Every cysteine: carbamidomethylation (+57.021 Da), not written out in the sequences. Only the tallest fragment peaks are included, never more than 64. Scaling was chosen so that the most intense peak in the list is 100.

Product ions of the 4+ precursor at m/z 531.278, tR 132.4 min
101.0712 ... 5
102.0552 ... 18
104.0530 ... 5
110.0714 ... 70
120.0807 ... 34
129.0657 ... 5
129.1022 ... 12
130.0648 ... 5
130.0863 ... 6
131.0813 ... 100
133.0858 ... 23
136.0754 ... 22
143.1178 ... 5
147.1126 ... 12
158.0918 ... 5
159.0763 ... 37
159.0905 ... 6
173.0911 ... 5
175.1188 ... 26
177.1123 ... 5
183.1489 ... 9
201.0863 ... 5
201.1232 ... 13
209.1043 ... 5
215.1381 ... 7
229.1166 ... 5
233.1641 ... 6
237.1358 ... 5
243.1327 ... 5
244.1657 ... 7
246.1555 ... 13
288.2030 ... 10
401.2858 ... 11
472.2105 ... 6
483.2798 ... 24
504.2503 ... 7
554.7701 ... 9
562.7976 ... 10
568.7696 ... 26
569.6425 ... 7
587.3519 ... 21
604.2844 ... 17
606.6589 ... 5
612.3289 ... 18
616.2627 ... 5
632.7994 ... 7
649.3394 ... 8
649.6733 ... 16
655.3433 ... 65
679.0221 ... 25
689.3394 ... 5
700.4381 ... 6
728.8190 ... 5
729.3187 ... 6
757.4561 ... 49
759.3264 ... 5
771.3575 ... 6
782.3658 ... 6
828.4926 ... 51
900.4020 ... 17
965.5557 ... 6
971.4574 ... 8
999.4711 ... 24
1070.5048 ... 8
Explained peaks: {"y1 +R": 175.1188, "y2 +L": 288.2030, "y3 +L": 401.2858, "y5 +GE": 587.3519, "y6 +L": 700.4381, "y7 +G": 757.4561, "y8 +A": 828.4926, "y9 +H": 965.5557, "y9 2+": 483.2798, "y15 3+": 569.6425, "y16 3+ +Q": 612.3289, "y17 3+ +E": 655.3433, "y18 3+ +A": 679.0221, "b2 +SA": 159.0763, "y1-NH3": 158.0918, "a2": 131.0813, "internal AG": 129.0657, "internal AE-CO": 173.0911, "internal AE": 201.0863, "internal EV-CO": 201.1232, "internal HA": 209.1043, "internal EL-CO": 215.1381, "internal EV": 229.1166, "internal VH": 237.1358, "internal EL": 243.1327, "immonium Q": 101.0712, "immonium E": 102.0552, "immonium H": 110.0714}
Proposed peptide: SAEQLRDEEVHAGLGELLR [secure, 99%]
Chemical formula: C89H148N28O32
Theoretical neutral mass: 2121.0814 Da
Share of listed intensity explained: 62%
Backbone bonds with an ion: 12 of 18
Protein match: Serpin H1 (SERPINH1, P50454)
Location: 98-116
Species: Homo sapiens
Order not fixed by the main ion series: L5-V10, G15-E16

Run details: The sample is from Homo sapiens. The sample: material: colorectal tissue, microdissected cells (FFPE); clinical group: adenoma. Precursor fragmentation: HCD.